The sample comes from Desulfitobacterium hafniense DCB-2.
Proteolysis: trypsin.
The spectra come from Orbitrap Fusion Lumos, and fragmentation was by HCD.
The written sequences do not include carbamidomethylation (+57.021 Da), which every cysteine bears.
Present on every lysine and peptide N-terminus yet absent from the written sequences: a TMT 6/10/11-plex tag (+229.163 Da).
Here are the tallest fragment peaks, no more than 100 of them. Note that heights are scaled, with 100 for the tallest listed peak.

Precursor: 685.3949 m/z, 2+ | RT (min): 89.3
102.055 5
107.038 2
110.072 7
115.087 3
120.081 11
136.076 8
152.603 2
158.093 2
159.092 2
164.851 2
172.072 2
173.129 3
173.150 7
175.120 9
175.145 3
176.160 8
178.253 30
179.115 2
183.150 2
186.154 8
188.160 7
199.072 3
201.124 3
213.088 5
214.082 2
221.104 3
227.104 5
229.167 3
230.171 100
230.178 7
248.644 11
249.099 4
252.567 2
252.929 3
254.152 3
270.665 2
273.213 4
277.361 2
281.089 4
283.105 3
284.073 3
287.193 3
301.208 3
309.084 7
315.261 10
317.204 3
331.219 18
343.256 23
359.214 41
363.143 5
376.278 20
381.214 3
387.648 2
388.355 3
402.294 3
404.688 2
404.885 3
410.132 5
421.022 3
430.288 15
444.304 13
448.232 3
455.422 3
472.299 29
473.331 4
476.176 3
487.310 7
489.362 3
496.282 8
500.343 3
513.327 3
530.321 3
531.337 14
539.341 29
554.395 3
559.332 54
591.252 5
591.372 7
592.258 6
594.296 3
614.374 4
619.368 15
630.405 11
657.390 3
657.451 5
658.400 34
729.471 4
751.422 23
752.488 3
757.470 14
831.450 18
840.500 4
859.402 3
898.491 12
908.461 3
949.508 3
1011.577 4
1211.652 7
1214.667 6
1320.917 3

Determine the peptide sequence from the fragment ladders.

Precursor (2+) at m/z 685.3949: neutral mass 1368.775 Da.

Stepping through the y ions from the C-terminus, beginning from water plus a proton (19.018):
y1 376.278: +357.260 = K(+229.16)
y2 539.341: +163.063 = Y
y4 751.422: +212.081 = a gap that fits D + P (order open)
y5 898.491: +147.069 = F
y6 1011.577: +113.086 = L/I
From the final y ion to the full peptide (MH+): 358.21 = E with the terminal +229.16

The b ladder begins at 1.007 (a proton) and is read from the N-terminus:
b1 359.214: +358.207 = E with the terminal +229.16
b2 472.299: +113.085 = L/I
b3 619.368: +147.069 = F
b5 831.450: +212.082 = a gap that fits D + P (order open)
Going from the last b ion to the whole peptide (MH+ minus water): 520.32 = a gap that fits K(+229.16) + Y (order open)

These steps get as far as ELF<212.082>YK, leaving the gaps open. Mass does not tell L from I, so L stands for either.

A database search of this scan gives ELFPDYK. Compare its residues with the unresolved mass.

212.082 = PD (calculated 212.080)
Its calculated mass is 1368.769 Da, and the precursor gives 1368.775.

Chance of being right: 0.95
Ion assignments:
ion	m/z
y1 +K	376.278
y2 +Y	539.341
y4 +PD	751.422
y5 +F	898.491
y6 +L	1011.577
b1 +E	359.214
b2 +L	472.299
b3 +F	619.368
b5 +PD	831.450
a1	331.219
a2	444.304
a3	591.372
immonium E	102.055
immonium F	120.081
immonium Y	136.076
whole tag	230.171